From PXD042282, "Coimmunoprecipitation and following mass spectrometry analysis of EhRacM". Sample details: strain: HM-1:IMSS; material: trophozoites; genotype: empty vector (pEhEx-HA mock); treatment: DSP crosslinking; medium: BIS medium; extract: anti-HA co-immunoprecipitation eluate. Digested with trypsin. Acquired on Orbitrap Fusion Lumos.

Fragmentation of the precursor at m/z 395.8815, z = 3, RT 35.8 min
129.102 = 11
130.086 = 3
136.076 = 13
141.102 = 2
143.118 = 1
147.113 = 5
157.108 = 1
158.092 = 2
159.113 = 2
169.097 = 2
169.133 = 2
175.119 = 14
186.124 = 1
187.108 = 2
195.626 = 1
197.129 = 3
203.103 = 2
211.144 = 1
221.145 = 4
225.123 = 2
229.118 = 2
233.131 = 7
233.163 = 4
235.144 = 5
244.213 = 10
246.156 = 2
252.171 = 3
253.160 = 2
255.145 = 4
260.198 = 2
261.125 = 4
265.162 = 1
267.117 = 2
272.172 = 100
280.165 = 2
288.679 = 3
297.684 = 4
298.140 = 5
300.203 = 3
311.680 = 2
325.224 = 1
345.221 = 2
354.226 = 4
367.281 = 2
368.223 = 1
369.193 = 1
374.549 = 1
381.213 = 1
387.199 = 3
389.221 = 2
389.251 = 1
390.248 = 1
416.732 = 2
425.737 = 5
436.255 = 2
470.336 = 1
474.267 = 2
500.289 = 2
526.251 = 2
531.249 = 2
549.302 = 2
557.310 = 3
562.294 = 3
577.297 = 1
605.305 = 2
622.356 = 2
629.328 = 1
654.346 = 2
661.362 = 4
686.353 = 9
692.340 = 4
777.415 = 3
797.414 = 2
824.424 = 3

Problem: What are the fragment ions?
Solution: y1 +R at 175.119, y2 +P at 272.172, y3 +D at 387.199, y5 +EI at 629.328, y7 +PA at 797.414, b2 +M[Oxidation]L at 261.125, b3 +K at 389.221, b5 +PA at 557.310, b6 +E at 686.353, y1-H2O at 157.108, y1-NH3 at 158.092, y2-NH3 at 255.145, b2-CH4SO at 197.129, b3-CH4SO at 325.224, b6-CH4SO at 622.356, a2 at 233.131, precursor-CH4SO+++ at 374.549, internal-PA-CO at 141.102, internal-PA at 169.097, internal-ID at 229.118, internal-PAE at 298.140, internal-PAEID at 526.251

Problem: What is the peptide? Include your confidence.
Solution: M[Oxidation]LKPAEIDPR 0.99
Another precursor seems to contribute: YVPYVGDSKR/3 at m/z 395.21, with y3 at 390.248, y5 at 562.294, y6 at 661.362, y7 at 824.424